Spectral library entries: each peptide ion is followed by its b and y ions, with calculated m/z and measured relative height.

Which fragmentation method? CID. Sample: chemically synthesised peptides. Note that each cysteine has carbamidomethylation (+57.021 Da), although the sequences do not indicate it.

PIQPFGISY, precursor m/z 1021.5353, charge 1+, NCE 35
339.203=9 <b(3)>
439.219=2 <y(4)>
583.324=6 <b(5)>
586.287=1 <y(5)>
640.345=11 <b(6)>
683.340=100 <y(6)>
753.429=69 <b(7)>
811.398=15 <y(7)>
840.461=29 <b(8)>

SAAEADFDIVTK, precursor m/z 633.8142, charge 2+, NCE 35
230.114=10 <b(3)>
248.160=10 <y(2)>
347.229=18 <y(3)>
359.156=18 <b(4)>
419.221=2 <y(7)^2+>
430.193=16 <b(5)>
454.740=2 <y(8)^2+>
460.313=13 <y(4)>
519.261=5 <y(9)^2+>
545.220=27 <b(6)>
554.780=47 <y(10)^2+>
575.340=23 <y(5)>
590.298=14 <y(11)^2+>
692.289=13 <b(7)>
722.408=33 <y(6)>
807.316=12 <b(8)>
837.435=75 <y(7)>
908.472=100 <y(8)>
920.400=17 <b(9)>
1019.468=20 <b(10)>
1037.515=38 <y(9)>
1108.552=26 <y(10)>
1120.516=11 <b(11)>

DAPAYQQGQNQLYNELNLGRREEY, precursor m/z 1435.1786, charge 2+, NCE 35
596.267=17 <y(4)>
646.283=4 <b(6)>
752.369=4 <y(5)>
774.342=6 <b(7)>
778.379=2 <y(12)^2+>
809.390=8 <y(6)>
831.363=4 <b(8)>
922.474=11 <y(7)>
955.971=8 <y(15)^2+>
959.422=8 <b(9)>
1020.001=32 <y(16)^2+>
1036.517=6 <y(8)>
1073.465=4 <b(10)>
1112.541=13 <y(18)^2+>
1137.549=4 <b(20)^2+>
1149.601=62 <y(9)>
1176.570=11 <y(19)^2+>
1201.523=11 <b(11)>
1215.599=9 <b(21)^2+>
1258.102=17 <y(20)^2+>
1278.644=32 <y(10)>
1280.120=32 <b(22)^2+>
1293.620=13 <y(21)^2+>
1314.607=9 <b(12)>
1342.147=25 <y(22)^2+>
1344.642=100 <b(23)^2+>
1392.687=6 <y(11)>
1477.671=6 <b(13)>
1555.750=9 <y(12)>
1668.834=9 <y(13)>
1720.756=6 <b(15)>
1796.893=6 <y(14)>
1833.840=4 <b(16)>
1910.936=2 <y(15)>

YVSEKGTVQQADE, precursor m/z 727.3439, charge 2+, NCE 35
263.087=25 <y(2)>
334.124=10 <y(3)>
350.171=4 <b(3)>
462.183=23 <y(4)>
479.214=8 <b(4)>
488.241=1 <y(9)^2+>
496.756=3 <b(9)^2+>
560.785=12 <b(10)^2+>
590.242=53 <y(5)>
596.304=59 <b(11)^2+>
607.309=14 <b(5)>
645.812=13 <y(12)^2+>
653.817=100 <b(12)^2+>
664.330=5 <b(6)>
689.310=15 <y(6)>
765.378=19 <b(7)>
790.358=4 <y(7)>
847.379=23 <y(8)>
864.446=89 <b(8)>
975.474=13 <y(9)>
992.505=55 <b(9)>
1104.517=8 <y(10)>
1120.563=35 <b(10)>
1191.549=81 <y(11)>
1306.627=3 <b(12)>

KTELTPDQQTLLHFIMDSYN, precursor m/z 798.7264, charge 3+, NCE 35
296.124=4 <y(2)>
383.156=3 <y(3)>
498.183=5 <y(4)>
573.324=2 <b(5)>
628.330=1 <b(11)^2+>
629.224=10 <y(5)>
677.329=1 <y(11)^2+>
684.872=1 <b(12)^2+>
741.358=2 <y(12)^2+>
742.308=4 <y(6)>
753.402=3 <b(13)^2+>
785.404=1 <b(7)>
826.936=2 <b(14)^2+>
883.478=54 <b(15)^2+>
911.427=3 <y(15)^2+>
948.998=47 <b(16)^2+>
1006.512=42 <b(17)^2+>
1026.435=3 <y(8)>
1041.521=34 <b(9)>
1050.027=48 <b(18)^2+>
1083.015=1 <y(18)^2+>
1131.559=100 <b(19)^2+>
1133.538=16 <y(19)^2+>

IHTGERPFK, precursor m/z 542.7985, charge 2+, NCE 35
251.150=55 <b(2)>
352.198=11 <b(3)>
391.234=6 <y(3)>
396.212=1 <b(7)^2+>
417.727=2 <y(7)^2+>
469.746=39 <b(8)^2+>
486.257=44 <y(8)^2+>
547.335=2 <y(4)>
676.378=4 <y(5)>
694.363=8 <b(6)>
733.399=30 <y(6)>
834.447=100 <y(7)>
938.484=6 <b(8)>

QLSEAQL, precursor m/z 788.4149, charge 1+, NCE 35
242.150=11 <b(2)>
260.160=11 <y(2)>
329.182=6 <b(3)>
331.198=11 <y(3)>
458.225=15 <b(4)>
460.240=5 <y(4)>
529.262=60 <b(5)>
547.272=46 <y(5)>
657.320=100 <b(6)>
660.356=4 <y(6)>